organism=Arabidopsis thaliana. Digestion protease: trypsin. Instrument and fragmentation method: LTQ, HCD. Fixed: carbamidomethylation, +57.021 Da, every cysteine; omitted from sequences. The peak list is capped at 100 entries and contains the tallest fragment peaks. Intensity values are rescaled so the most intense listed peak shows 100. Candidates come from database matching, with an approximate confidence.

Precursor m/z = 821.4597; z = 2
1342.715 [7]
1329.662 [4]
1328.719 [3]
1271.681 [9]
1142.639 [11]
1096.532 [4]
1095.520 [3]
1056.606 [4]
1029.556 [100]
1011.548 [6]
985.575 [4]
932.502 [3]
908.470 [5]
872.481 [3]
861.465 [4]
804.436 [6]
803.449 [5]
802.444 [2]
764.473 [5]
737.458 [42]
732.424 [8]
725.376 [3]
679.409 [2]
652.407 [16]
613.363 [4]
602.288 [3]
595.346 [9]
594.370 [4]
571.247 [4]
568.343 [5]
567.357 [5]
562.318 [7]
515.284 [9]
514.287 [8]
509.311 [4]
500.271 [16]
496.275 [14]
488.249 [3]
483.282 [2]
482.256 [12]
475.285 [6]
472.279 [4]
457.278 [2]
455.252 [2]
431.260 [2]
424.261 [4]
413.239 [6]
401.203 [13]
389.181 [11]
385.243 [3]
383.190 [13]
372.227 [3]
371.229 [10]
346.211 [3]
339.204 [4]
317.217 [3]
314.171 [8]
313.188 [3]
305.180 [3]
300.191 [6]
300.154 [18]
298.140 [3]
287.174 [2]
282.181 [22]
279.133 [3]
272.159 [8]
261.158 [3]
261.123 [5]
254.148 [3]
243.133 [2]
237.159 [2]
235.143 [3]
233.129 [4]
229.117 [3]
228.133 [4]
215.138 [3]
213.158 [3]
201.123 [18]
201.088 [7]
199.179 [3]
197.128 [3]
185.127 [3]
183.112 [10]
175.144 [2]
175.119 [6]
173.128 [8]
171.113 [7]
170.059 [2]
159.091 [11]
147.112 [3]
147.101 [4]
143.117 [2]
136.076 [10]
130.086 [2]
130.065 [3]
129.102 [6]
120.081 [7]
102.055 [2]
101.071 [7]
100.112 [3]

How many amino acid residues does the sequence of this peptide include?
Residue count: 17.

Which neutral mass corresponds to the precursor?
1640.905 Da, i.e. (m/z − 1.00728) × 2.

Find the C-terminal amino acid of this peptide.
K, that is, lysine.

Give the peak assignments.
| m/z | ion |
|---|---|
| 147.112 | y1 +K |
| 305.180 | y3 +GT |
| 475.285 | y5 +GL |
| 562.318 | y6 +S |
| 732.424 | y8 +GL |
| 861.465 | y9 +E |
| 932.502 | y10 +A |
| 1029.556 | y11 +P |
| 515.284 | y11^2 |
| 1142.639 | y12 +I |
| 1271.681 | y13 +E |
| 1342.715 | y14 +A |
| 201.123 | b2 +VT |
| 300.191 | b3 +V |
| 371.229 | b4 +A |
| 500.271 | b5 +E |
| 129.102 | y1-H2O |
| 130.086 | y1-NH3 |
| 287.174 | y3-H2O |
| 457.278 | y5-H2O |
| 1011.548 | y11-H2O |
| 183.112 | b2-H2O |
| 282.181 | b3-H2O |
| 482.256 | b5-H2O |
| 595.346 | b6-H2O |
| 173.128 | a2 |
| 143.117 | int(VA-CO) |
| 171.113 | int(VA) |
| 201.088 | int(AE) |
| 215.138 | int(EI-CO) |
| 228.133 | int(GLG) |
| 243.133 | int(EI) |
| 254.148 | int(TVA-H2O) |
| 272.159 | int(TVA) |
| 298.140 | int(PAE) |
| 300.154 | int(VAE) |
| 314.171 | int(AEI) |
| 401.203 | int(TVAE) |
| 413.239 | int(VAEI) |
| 102.055 | immonium E |

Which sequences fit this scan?
VTVAEIPAEGLSGLGTK - firm